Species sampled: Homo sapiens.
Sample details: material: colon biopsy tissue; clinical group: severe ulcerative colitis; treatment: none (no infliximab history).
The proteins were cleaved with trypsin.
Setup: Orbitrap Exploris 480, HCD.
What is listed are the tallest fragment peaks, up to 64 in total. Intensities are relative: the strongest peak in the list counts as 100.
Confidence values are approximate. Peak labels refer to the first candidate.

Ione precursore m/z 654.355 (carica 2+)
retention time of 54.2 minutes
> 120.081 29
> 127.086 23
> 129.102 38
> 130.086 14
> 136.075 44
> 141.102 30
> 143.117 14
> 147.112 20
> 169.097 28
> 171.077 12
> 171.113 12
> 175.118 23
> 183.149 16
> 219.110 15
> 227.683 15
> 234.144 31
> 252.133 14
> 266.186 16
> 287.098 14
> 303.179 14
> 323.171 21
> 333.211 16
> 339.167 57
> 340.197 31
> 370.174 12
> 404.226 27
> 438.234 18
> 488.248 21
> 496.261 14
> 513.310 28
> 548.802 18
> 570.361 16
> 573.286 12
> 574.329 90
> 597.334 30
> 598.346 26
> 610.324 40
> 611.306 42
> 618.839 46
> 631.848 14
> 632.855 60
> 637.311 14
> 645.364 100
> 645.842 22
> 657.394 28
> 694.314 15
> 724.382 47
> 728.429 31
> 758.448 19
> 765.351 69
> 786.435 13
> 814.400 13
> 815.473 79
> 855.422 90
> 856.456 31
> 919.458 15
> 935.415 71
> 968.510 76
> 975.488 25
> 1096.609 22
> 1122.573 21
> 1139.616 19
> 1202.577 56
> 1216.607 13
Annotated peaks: y1-H2O at 129.102, y1-NH3 at 130.086, imm Y at 136.075, a2 at 141.102, y1 at 147.112, b2 at 169.097, y2 at 234.144, b3-NH3 at 323.171, y3 at 333.211, b3 at 340.197, b8++ at 488.248, y10-NH3++ at 610.324, y5 at 611.306, y10++ at 618.839, precursor-NH3++ at 645.842, y6 at 724.382, y7 at 855.422, y8 at 968.510, b8 at 975.488, y9-NH3 at 1122.573, y9 at 1139.616
Ranked matches:
1. APK[+43.0058]LMIYDVSK: probable, 85%
Bond coverage: 9 of 10; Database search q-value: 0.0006; Source protein: Immunoglobulin lambda variable 2-11 (IGLV2-11, P01706); Residues: 64-74; Protein's organism: Homo sapiens; Neutral mass: 1306.695 Da